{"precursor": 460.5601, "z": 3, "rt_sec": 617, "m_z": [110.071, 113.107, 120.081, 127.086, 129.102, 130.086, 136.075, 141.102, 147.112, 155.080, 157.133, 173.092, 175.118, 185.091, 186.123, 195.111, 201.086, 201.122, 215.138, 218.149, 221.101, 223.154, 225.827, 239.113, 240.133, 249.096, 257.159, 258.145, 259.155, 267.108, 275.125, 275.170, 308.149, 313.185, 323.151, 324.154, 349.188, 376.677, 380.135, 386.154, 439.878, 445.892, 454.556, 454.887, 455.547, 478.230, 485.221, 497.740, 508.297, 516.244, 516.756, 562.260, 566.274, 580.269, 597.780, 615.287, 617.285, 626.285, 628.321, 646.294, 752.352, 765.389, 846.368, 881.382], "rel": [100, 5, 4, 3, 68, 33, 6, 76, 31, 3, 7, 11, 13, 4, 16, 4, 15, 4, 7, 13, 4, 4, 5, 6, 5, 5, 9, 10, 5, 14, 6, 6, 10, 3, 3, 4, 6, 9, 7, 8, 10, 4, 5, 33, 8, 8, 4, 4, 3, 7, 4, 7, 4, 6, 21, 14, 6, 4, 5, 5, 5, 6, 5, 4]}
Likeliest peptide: [+57.0215]-KAEIEHHEMAK
Estimated confidence: tentative, 45%
Not ruled out: K[+57.0215]AEIEHHEMAK - tentative, 45%
These differ only in where the modification sits.
Protein match: Protein polybromo-1 (PBRM1, Q86U86) | Species: Homo sapiens | Neutral mass: 1378.658 Da
Annotation under the best match: imm H at 110.071 | y1-18 at 129.102 | y1-17 at 130.086 | p-17^3 at 454.887 | y1 at 147.112 | y10^2 at 597.780 | b1 at 186.123 | internal AE at 201.086 | internal EH at 267.108 | y5 at 615.287 | y2 at 218.149 | internal AE-28 at 173.092 | y5^2 at 308.149 | y6^2 at 376.677 | b2 at 257.159 | y4 at 478.230 | b8^2 at 516.244 | y9^2 at 562.260 | b10^2 at 617.285 | y3 at 349.188 | b6 at 765.389 | internal EH-28 at 239.113 | internal HH at 275.125 | b2-17 at 240.133 | internal EH-18 at 249.096 | p-18^3 at 454.556 | b5 at 628.321 | y6 at 752.352 | y7 at 881.382 | b2-18^2 at 120.081 | b3-17^2 at 185.091 | y8^2 at 497.740 | y2-17 at 201.122

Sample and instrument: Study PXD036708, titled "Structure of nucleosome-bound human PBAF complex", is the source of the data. Organism of origin: Homo sapiens. Recorded for this sample: strain: Expi293F; material: purified recombinant PBAF complex bound to acetylated nucleosome; treatment: DSS cross-linking with ADP-BeF3. Digestion: trypsin. Instrument: Q Exactive, HCD.